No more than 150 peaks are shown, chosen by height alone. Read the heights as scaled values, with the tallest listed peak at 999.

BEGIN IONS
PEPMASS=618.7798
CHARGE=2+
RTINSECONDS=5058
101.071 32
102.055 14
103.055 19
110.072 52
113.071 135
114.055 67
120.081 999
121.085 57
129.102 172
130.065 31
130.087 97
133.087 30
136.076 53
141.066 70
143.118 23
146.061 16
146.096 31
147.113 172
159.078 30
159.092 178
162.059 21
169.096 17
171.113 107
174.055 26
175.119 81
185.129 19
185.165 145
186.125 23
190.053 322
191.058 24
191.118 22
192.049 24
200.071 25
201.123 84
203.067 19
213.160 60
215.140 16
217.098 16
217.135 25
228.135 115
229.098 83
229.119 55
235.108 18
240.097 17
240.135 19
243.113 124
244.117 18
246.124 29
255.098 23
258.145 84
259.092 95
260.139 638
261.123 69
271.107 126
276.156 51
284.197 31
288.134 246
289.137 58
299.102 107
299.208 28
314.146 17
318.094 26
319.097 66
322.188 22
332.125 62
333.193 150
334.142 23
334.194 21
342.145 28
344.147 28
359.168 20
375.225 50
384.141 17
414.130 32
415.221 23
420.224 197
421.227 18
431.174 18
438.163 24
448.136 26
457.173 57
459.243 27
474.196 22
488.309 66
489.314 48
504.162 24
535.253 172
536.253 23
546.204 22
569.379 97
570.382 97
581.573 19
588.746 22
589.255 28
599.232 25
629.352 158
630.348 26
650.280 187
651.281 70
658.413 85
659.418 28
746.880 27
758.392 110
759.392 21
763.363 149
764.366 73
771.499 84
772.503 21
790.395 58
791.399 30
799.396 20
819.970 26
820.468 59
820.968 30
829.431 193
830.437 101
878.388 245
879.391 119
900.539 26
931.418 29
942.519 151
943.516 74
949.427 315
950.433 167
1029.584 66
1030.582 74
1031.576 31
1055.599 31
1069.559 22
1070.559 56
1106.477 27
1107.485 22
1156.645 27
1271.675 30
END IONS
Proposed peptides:
1. [Delta:H(2)C(2)]-NFADIDDSWK 0.60
Measured neutral mass: 1235.545 Da
Ions assigned: 113.07: a1; 120.08: imm(F); 121.09: imm(F) 13C; 129.10: y1-H2O; 130.09: y1-NH3; 141.07: b1; 147.11: y1; 159.09: imm(W); 201.12: internal DI-CO; 203.07: internal DS; 229.12: internal DI; 260.14: a2; 271.11: b2-NH3; 288.13: b2; 289.14: b2 13C; 318.09: internal DDS; 333.19: y2; 334.14: internal FAD; 334.19: y2 13C; 342.15: b3-NH3; 344.15: internal DID; 359.17: b3; 420.22: y3; 421.23: y3 13C; 457.17: b4-NH3; 474.20: b4; 535.25: y4; 536.25: y4 13C; 650.28: y5; 651.28: y5 13C; 763.36: y6; 764.37: y6 13C; 878.39: y7; 879.39: y7 13C; 931.42: y8-H2O; 949.43: y8; 950.43: y8 13C

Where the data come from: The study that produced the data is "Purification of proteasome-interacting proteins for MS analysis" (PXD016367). The origin of the sample is Homo sapiens. Sample details: strain: HCT116; material: cells; genotype: PSMD6-EGFP-3xFLAG knock-in (homozygous); treatment: formaldehyde cross-linking 0.2%; extract: anti-FLAG pull-down, FLAG peptide elution. Proteolysis: trypsin. Which instrument and fragmentation? Q Exactive and HCD.